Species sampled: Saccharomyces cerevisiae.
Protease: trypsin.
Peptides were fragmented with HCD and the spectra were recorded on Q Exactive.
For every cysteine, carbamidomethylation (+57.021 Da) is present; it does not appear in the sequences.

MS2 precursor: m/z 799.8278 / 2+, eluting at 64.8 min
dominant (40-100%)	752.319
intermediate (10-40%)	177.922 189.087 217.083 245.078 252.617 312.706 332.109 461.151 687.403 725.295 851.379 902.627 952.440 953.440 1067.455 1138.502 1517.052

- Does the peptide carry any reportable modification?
  None.

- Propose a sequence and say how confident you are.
  - SEDEADTVGCCSLR (near certain, 99%)

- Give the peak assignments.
  y6 752.319
y7 851.379
y8 952.440
y9 1067.455
y10 1138.502
b2 217.083
b3 332.109
b4 461.151
a2 189.087
int ED 245.078